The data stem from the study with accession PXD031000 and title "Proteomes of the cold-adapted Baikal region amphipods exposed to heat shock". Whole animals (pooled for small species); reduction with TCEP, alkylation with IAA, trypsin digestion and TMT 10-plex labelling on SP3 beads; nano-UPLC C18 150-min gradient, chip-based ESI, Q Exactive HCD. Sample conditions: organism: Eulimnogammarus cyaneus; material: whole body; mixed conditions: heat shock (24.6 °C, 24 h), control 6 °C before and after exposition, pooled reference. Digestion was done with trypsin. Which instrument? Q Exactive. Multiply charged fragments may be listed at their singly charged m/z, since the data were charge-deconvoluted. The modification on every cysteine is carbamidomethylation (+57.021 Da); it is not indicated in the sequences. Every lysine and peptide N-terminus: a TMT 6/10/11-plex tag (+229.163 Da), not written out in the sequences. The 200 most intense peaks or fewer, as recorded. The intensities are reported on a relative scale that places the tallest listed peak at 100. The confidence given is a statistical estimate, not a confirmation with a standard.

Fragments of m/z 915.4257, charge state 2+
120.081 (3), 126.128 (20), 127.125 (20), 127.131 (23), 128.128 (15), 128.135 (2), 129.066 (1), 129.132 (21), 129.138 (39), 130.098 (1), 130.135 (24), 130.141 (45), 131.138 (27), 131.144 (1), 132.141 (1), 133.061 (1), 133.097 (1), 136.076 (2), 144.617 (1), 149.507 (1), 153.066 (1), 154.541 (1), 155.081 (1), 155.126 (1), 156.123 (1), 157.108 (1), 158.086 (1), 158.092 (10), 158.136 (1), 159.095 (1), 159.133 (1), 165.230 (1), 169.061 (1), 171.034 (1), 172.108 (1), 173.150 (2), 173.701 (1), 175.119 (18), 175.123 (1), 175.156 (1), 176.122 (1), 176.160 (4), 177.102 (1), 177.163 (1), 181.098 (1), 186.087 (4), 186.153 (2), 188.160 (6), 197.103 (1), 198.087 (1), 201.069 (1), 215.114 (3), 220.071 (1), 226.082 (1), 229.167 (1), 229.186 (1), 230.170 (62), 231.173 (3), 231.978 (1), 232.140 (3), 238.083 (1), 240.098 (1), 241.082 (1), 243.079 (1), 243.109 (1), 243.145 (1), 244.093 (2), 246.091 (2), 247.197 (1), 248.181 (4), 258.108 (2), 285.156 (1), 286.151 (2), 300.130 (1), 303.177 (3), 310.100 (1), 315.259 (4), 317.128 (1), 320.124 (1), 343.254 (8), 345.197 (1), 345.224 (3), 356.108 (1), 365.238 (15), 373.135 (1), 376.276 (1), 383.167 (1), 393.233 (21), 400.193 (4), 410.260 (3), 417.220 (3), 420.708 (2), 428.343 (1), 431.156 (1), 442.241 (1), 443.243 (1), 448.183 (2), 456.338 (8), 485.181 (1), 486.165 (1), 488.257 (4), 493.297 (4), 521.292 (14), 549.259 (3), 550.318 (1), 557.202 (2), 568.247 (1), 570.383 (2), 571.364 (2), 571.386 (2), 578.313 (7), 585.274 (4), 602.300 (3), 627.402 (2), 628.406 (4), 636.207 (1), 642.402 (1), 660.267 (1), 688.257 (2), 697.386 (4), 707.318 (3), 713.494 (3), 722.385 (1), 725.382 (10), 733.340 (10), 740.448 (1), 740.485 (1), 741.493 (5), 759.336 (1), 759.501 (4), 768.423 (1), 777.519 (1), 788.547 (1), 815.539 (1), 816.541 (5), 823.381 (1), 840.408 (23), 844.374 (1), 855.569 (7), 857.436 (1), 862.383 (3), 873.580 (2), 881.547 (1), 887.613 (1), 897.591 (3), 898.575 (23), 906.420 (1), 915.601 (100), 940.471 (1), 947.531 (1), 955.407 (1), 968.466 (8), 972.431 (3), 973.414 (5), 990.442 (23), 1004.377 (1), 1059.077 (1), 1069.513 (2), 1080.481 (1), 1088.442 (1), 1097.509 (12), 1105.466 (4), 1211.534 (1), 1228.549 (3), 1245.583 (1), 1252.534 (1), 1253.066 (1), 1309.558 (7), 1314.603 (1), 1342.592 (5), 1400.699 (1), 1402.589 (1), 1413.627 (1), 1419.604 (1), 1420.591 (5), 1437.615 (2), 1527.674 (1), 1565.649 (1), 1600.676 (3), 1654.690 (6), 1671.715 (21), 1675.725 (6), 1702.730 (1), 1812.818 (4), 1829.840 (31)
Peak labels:
y1	175.119
y2	232.140
y3	303.177
y4	417.220
y5	488.257
y6	602.300
y7	733.340
y8	862.383
y9	990.442
y10	1105.466
y11	1252.534
y12	1309.558
y13	1437.615
b1	393.233
b2	521.292
b3	578.313
b4	725.382
b5	840.408
b6	968.466
b7	1097.509
b8	1228.549
b9	1342.592
b10	1413.627
b11	1527.674
y1-H2O	157.108
y1-NH3	158.092
y2-NH3	215.114
y3-NH3	286.151
y4-NH3	400.193
y6-NH3	585.274
y8-H2O	844.374
y9-H2O	972.431
y9-NH3	973.414
y10-NH3	1088.442
y13-H2O	1419.604
y13-NH3	1420.591
b5-NH3	823.381
b7-NH3	1080.481
a1	365.238
a2	493.297
a3	550.318
a4	697.386
a6	940.471
a7	1069.513
a9	1314.603
precursor-H2O++	906.420
precursor	1829.840
internal-AG	129.066
internal-QG	186.087
internal-QE-H2O	240.098
internal-NAG	243.109
internal-DQ	244.093
internal-MN	246.091
internal-QE	258.108
internal-NAN	300.130
internal-MNA	317.128
internal-GFD	320.124
internal-DQE	373.135
internal-QGFD	448.183
Imm-F	120.081
Imm-Y	136.076
intact tag	230.170
reporter ion	126.128
reporter ion	127.125
reporter ion	127.131
reporter ion	128.128
reporter ion	128.135
reporter ion	129.132
reporter ion	129.138
reporter ion	130.135
reporter ion	130.141
reporter ion	131.138
reporter ion	131.144
reporter ion 13C	132.141
y1-NH3 13C	159.095
y1 13C	176.122
intact tag 13C	231.173
Peptide: YQGFDQEMNANAGR
ID confidence: secure, 99%
Modified residues: only the fixed ones
Mass error: +0.2 ppm
Share of listed intensity explained: 66%
Bonds covered: 13 of 13
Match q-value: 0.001
Measured neutral mass: 1828.837 Da
Order not shown by the fragments: none